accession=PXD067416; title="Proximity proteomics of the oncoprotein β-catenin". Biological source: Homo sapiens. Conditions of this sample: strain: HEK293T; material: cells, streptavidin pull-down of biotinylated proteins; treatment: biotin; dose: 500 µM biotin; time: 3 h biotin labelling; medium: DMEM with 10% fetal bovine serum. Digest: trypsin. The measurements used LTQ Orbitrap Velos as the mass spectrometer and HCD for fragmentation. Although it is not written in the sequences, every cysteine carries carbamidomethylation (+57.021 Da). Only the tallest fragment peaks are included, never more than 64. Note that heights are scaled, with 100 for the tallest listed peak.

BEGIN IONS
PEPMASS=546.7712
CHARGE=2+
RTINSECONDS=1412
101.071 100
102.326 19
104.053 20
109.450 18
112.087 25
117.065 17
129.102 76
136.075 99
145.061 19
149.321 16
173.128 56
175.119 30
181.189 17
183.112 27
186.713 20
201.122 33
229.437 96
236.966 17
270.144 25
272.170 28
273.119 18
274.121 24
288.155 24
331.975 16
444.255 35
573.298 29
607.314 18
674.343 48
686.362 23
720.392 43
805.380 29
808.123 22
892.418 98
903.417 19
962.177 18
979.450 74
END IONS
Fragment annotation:
y1 175.119
y2 272.170
y4 444.255
y5 573.298
y6 674.343
y7 805.380
y8 892.418
y9 979.450
b2 201.122
b3 288.155
b2-18 183.112
b3-18 270.144
a2 173.128
imm(M) 104.053
imm(R-17) 112.087
Call: ISSMTETAPR (99%)
Mods: none
Formula: C44H77N13O17S
Monoisotopic mass: 1091.5281 Da
Explained intensity: 45%
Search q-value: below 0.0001
Source protein: Isoform 4 of Host cell factor 1 (HCFC1, P51610-4)
Location: 1501-1510
Order taken from the database: T7-A8